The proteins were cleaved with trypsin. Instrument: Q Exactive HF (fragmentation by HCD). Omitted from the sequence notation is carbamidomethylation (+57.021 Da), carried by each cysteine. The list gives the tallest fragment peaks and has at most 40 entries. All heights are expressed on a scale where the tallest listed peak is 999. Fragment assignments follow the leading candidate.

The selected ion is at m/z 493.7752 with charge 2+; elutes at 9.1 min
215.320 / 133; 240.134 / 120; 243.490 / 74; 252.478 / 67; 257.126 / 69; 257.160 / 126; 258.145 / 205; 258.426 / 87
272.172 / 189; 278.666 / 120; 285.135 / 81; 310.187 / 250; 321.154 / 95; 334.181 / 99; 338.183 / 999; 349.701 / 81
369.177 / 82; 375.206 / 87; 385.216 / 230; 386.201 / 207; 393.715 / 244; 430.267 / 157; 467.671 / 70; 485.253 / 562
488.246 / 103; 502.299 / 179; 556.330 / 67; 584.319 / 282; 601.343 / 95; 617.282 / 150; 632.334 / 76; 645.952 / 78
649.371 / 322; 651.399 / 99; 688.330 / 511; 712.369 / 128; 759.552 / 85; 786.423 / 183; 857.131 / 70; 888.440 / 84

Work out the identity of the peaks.
502.299	y4
649.371	y5
786.423	y6
393.715	y6^2
338.183	b2
485.253	b3
584.319	b4
712.369	b5
257.160	y2-H2O
258.145	y2-NH3
386.201	y3-NH3
632.334	y5-NH3
321.154	b2-NH3
310.187	a2
257.126	int. QQ
285.135	int. HF

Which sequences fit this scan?
K[Lactyl]HFVQQK, probability 90%

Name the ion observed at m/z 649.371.
At m/z 649.371 the ion is y5, which denotes the last 5 residues (FVQQK), charge 1+.

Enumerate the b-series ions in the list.
b2, b3, b4 and b5.

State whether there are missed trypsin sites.
None present.

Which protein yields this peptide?
Phosphatidylinositol 5-phosphate 4-kinase type-2 gamma (PIP4K2C, Q8TBX8), residues 31 to 37.